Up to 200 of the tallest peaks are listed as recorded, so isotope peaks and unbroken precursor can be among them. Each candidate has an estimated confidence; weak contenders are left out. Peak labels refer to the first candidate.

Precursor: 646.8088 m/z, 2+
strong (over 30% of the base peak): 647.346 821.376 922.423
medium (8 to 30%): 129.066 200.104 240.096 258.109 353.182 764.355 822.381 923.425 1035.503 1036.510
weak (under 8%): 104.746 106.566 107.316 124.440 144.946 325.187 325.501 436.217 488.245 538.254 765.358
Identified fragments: [(538.254, "y4"), (764.355, "y6"), (821.376, "y7"), (922.423, "y8"), (1035.503, "y9"), (258.109, "b2"), (240.096, "b2-H2O"), (353.182, "b3-H2O"), (765.358, "y6 M+1"), (822.381, "y7 M+1"), (923.425, "y8 M+1"), (1036.510, "y9 M+1")]
ID: EQLTGPEYAER
Match confidence: 99%
Mods: none
Formula: C55H85N15O21
Theoretical neutral mass: 1291.6044 Da
Bond coverage: 5 of 10
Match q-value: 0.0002
Source protein: FAD-dependent oxidoreductase (CPZ25_007860, A0A4P9C973)
Protein positions: 57-67
Species: Eubacterium maltosivorans
Residues the ladder does not order: E1-Q2, P6-E7, Y8-R11

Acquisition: Species sampled: Eubacterium maltosivorans. Recorded for this sample: material: cells; medium: basal medium with 2.5 g/L peptone and 2.5 g/L yeast extract; time: late exponential phase. Proteins were proteolysed with trypsin. Peptides were fragmented with HCD and the spectra were recorded on Orbitrap Exploris 480.